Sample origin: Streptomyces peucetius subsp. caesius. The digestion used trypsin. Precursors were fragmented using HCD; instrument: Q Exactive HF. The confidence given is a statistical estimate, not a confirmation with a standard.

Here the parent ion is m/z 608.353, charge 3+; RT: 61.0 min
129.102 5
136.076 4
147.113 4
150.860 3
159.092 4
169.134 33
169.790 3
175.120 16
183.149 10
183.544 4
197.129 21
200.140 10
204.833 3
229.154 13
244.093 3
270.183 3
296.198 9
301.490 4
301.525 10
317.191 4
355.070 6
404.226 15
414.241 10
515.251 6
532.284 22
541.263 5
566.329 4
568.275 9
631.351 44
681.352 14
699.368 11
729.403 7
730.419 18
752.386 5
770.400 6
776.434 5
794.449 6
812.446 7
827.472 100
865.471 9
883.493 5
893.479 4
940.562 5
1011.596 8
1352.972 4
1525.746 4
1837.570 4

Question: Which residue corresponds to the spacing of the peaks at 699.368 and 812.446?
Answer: Delta = 113.078; match: leucine or isoleucine (L/I) (residue mass 113.084).

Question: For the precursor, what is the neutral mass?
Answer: 1822.037 Da, found by subtracting 1.00728 from the m/z and multiplying the difference by 3.

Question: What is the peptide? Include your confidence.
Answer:
* LGEGTGALLALPVVQSAAR (99%)

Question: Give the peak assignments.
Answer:
827.472  y8
631.351  y6
169.134  PV-CO internal
532.284  y5
197.129  PV internal
730.419  y7
175.120  y1
404.226  y4
681.352  b8-H2O
699.368  b8
414.241  y8^2
865.471  b10-H2O
296.198  PVV internal
568.275  b7-H2O
1011.596  y10
812.446  b9
794.449  b9-H2O
515.251  b6
940.562  y9
883.493  b10
317.191  y3
244.093  GEG internal

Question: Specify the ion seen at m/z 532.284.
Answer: That peak, m/z 532.284, is y5: the last 5 residues (QSAAR), charge 1+.